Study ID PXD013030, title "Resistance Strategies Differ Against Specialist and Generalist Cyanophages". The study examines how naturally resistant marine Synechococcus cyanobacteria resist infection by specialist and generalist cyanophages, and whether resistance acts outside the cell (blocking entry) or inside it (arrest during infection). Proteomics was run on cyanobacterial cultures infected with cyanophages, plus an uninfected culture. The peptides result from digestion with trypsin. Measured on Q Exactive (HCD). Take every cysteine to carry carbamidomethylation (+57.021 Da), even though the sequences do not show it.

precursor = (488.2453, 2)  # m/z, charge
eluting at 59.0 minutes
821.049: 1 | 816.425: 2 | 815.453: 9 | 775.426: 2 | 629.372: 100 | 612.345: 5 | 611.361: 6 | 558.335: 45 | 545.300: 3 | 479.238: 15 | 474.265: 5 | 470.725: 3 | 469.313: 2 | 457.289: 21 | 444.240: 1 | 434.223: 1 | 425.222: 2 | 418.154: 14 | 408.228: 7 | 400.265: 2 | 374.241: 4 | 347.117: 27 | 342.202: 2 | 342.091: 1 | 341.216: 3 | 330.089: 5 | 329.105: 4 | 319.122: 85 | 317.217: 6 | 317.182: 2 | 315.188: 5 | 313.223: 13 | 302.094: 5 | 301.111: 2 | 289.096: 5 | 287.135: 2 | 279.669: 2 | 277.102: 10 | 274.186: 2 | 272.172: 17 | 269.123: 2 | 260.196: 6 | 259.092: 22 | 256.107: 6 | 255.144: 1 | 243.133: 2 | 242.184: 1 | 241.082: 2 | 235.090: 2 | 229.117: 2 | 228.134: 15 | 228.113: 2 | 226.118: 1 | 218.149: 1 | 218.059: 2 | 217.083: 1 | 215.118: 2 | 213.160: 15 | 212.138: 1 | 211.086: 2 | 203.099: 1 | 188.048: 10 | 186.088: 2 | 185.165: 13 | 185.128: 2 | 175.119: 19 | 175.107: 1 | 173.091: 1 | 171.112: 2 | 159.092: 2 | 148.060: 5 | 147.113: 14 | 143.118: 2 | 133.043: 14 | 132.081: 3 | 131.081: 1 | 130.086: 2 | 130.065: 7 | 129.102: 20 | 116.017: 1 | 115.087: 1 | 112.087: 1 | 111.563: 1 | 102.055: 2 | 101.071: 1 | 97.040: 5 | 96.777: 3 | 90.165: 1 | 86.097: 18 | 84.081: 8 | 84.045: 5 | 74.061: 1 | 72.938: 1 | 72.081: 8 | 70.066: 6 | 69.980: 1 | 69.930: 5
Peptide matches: {"CWATGKPR": 0.99}
Mods: only the fixed ones
Share of listed intensity explained: 57%
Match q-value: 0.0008
Precursor neutral mass: 974.476 Da
Ion assignments: 175.119 y1; 272.172 y2; 400.265 y3; 457.289 y4; 558.335 y5; 279.669 y5²⁺; 629.372 y6; 315.188 y6²⁺; 815.453 y7; 408.228 y7²⁺; 347.117 b2; 418.154 b3; 255.144 y2-NH3; 611.361 y6-H2O; 612.345 y6-NH3; 329.105 b2-H2O; 133.043 a1; 319.122 a2; 479.238 prec-H2O²⁺; 173.091 AT internal; 70.066 imm P; 74.061 imm T; 84.081 imm K-NH3; 112.087 imm R-NH3; 159.092 imm W